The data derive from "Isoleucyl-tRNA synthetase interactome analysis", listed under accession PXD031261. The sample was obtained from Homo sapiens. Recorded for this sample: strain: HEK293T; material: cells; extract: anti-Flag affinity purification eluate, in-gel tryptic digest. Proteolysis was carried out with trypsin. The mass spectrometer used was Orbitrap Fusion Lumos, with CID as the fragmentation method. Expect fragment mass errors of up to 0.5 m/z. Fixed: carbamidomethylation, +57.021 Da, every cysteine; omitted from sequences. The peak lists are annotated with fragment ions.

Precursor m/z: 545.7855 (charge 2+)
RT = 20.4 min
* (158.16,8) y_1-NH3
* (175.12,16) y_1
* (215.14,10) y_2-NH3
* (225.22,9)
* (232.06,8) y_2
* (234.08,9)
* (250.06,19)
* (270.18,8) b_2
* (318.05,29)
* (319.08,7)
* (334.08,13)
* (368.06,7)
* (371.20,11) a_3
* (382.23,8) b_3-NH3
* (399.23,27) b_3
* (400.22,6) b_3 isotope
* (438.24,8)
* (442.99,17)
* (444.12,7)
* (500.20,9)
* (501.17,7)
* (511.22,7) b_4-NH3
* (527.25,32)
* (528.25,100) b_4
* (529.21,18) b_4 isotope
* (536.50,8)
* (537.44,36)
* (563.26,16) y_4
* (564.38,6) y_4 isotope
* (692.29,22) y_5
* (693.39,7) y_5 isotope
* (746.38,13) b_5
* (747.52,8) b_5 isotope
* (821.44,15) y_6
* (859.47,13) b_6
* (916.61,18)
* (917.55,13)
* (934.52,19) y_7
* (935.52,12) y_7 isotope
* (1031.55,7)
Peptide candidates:
1. RLEEW(diox)LGR: high
Modified residues: dioxidation on W5
Calculated mass: 1089.5567 Da
Precursor error: -0.2 ppm
Intensity explained: 58%
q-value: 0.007
Source protein: Methionine--tRNA ligase, cytoplasmic (MARS1, P56192)
Location: 460-467
Order not fixed by the main ion series: none